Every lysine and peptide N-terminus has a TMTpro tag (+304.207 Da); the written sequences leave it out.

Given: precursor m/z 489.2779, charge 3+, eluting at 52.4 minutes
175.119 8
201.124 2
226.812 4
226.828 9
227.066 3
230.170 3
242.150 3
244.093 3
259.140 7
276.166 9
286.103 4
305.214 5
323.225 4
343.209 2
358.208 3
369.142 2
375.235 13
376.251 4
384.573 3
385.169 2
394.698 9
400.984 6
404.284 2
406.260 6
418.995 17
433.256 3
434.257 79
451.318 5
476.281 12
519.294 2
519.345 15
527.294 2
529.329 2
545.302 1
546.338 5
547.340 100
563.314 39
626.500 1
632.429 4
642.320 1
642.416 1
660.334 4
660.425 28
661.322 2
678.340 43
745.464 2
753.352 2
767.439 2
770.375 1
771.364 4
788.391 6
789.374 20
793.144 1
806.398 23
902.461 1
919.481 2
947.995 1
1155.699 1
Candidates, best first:
- EILQDSTVTR	secure
Elemental formula: C56[13C]7H109N15[15N]2O22 | Calculated monoisotopic mass: 1464.8109 Da | Intensity explained: 82% | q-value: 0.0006 | Measured neutral mass: 1464.812 Da | Order not shown by the fragments: none
Annotated peaks:
ion	m/z
b2	547.340
b1	434.257
y6	678.340
y5	563.314
b3	660.425
y7	806.398
y7-NH3	789.374
a2	519.345
y3	375.235
y4	476.281
y2	276.166
y7-H2O^2	394.698
y1	175.119
y2-NH3	259.140
a1	406.260
y7-H2O	788.391
intact tag	305.214
y6-H2O	660.334
a3	632.429
internal-QD	244.093
internal-LQ	242.150
y3-NH3	358.208
b2-H2O	529.329
internal-TV	201.124
y8	919.481
b3-H2O	642.416
y5-H2O	545.302
y8-NH3	902.461

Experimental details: Digested with trypsin. Instrument of acquisition: Orbitrap Fusion Lumos.